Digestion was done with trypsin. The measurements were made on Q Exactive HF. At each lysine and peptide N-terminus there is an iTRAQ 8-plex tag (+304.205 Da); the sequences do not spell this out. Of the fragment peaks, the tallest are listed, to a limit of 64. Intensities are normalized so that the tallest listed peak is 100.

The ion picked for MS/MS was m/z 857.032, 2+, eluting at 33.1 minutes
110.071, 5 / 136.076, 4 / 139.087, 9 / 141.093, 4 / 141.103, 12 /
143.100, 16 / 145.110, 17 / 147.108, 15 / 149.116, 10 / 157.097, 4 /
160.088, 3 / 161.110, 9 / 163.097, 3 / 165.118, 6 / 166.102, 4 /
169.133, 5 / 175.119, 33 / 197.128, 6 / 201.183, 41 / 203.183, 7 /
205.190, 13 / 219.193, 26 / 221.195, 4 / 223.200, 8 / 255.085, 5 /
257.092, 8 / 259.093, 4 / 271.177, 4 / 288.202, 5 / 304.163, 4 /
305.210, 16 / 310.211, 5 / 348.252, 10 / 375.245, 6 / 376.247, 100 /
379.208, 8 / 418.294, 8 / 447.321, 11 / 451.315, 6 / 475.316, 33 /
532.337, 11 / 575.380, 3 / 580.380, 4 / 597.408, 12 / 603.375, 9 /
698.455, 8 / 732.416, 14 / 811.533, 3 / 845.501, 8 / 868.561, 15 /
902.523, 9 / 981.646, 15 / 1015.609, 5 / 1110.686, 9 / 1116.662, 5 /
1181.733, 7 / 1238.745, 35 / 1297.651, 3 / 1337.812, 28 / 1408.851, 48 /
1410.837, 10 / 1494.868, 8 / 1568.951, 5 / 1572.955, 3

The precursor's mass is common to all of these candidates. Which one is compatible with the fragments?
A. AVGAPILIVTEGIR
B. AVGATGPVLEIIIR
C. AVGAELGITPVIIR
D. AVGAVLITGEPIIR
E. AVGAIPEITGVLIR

AVGAELGITPVIIR, option C. Totals of matched b and y ions: 10 for A, 10 for B, 20 for C, 10 for D and 10 for E.

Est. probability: 0.99
Fragment matches: 175.119 (y1 +R), 288.202 (y2 +I), 597.408 (y5 +PVI), 698.455 (y6 +T), 811.533 (y7 +I), 868.561 (y8 +G), 981.646 (y9 +L), 1110.686 (y10 +E), 1181.733 (y11 +A), 1238.745 (y12 +G), 1337.812 (y13 +V), 376.247 (b1 +A), 475.316 (b2 +V), 532.337 (b3 +G), 603.375 (b4 +A), 732.416 (b5 +E), 845.501 (b6 +L), 902.523 (b7 +G), 1015.609 (b8 +I), 1116.662 (b9 +T), 271.177 (y2-NH3), 580.380 (y5-NH3), 348.252 (a1), 447.321 (a2), 575.380 (a4), 157.097 (int. VG), 169.133 (int. PV-CO), 197.128 (int. PV), 310.211 (int. PVI), 305.210 (cleaved tag)